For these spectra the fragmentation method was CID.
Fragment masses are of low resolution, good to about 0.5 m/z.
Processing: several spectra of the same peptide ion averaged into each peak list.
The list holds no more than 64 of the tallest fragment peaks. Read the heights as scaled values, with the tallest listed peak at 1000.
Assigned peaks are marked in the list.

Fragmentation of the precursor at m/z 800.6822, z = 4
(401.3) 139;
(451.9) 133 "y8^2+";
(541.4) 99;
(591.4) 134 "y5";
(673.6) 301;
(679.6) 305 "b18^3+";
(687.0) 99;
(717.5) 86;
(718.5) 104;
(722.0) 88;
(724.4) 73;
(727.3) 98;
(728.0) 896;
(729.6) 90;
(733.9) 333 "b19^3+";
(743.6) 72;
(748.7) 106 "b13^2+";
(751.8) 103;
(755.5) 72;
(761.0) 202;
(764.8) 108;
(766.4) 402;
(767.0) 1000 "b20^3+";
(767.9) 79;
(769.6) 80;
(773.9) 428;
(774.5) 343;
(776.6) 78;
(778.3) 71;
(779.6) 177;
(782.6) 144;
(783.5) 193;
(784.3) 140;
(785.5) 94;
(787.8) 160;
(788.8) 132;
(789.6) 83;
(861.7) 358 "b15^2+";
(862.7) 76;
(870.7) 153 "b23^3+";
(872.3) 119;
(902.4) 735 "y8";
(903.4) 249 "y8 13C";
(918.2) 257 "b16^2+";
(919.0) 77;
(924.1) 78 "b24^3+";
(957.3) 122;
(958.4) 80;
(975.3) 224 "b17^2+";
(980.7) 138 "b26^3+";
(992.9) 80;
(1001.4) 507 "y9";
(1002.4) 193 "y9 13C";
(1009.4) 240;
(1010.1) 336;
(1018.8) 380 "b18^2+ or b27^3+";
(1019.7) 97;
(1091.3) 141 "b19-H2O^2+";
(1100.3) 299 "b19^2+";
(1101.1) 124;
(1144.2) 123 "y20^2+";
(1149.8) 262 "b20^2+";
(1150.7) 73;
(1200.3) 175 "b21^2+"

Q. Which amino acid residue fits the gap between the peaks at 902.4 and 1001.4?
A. Difference 99.0, in line with valine (V) (residue mass 99.1).

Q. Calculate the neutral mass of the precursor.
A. That works out to 3198.700 Da: (m/z − 1.00728) × 4.

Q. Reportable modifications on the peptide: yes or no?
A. The answer is yes: carbamidomethylation on C24.

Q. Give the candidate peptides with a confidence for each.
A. YSHDIALLELDKPLILNSYVTPIC[+57.0215]VANK
Confidence: secure, 99%

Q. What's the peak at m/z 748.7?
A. m/z 748.7 is assigned as b13^2+, that is, the first 13 residues (YSHDIALLELDKP), charge 2+.